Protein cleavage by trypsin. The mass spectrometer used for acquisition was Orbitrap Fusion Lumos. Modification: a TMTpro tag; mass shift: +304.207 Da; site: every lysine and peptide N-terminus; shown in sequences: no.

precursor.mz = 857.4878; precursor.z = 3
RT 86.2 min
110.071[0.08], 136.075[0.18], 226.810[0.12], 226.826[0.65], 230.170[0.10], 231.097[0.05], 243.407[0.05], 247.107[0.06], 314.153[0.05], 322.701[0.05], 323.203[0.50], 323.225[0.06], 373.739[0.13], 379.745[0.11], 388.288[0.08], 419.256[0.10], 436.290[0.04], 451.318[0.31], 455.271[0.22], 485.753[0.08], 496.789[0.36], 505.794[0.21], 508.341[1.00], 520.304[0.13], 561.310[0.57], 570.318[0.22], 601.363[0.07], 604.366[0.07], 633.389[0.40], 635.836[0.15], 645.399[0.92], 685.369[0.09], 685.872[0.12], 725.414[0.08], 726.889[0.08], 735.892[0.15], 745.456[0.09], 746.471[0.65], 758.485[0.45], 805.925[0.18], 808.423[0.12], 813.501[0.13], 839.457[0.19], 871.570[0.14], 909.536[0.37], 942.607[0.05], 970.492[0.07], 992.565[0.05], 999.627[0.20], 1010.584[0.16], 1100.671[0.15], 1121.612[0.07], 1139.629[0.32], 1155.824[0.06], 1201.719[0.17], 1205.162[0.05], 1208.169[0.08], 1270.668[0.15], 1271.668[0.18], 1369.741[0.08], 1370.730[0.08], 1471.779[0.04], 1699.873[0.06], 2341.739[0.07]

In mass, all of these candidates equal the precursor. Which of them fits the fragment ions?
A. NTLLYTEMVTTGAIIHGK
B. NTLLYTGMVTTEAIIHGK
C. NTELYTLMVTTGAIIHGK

A: NTLLYTEMVTTGAIIHGK. Ion matches (b and y): 23 for A, 16 for B and 19 for C.

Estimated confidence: confident
Peak labels:
y2: 508.341
y3: 645.399
b4: 746.471
y3^2+: 323.203
y4: 758.485
b3: 633.389
b5: 909.536
b7: 1139.629
y1: 451.318
y7: 999.627
Imm-Y: 136.075
b8 iso1: 1271.668
y9: 1201.719
b6: 1010.584
b8: 1270.668
y8: 1100.671
y5: 871.570
b2: 520.304
y4^2+: 379.745
b1: 419.256
Imm-H: 110.071
b9: 1369.741
y9^2+: 601.363
b7-18: 1121.612
b13: 1699.873
y6: 942.607
b6-18: 992.565
int(TE): 231.097
y5^2+: 436.290